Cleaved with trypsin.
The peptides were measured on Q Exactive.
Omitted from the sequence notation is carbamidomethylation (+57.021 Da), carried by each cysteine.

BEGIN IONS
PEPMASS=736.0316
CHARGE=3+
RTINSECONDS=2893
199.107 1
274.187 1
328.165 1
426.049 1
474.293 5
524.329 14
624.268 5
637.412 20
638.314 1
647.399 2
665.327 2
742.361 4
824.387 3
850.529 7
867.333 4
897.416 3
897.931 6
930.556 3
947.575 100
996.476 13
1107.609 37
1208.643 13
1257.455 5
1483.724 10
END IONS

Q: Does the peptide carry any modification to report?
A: No, none to report.

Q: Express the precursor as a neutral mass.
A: That works out to 2205.073 Da: (m/z − 1.00728) × 3.

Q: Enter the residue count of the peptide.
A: The peptide has 18 residues.

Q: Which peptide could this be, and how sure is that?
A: LTPTFYDCTCPNVIHIVR
Reliability: 99%

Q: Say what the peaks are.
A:
mz,ion
199.107,internal-TP
274.187,y2
474.293,y8^2
524.329,y4
624.268,internal-PTFYD
637.412,y5
742.361,y12^2
850.529,y7
897.416,y14^2
930.556,y8-17
947.575,y8
996.476,y16^2
1107.609,y9
1208.643,y10
1483.724,y12

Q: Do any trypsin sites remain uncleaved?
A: It has none.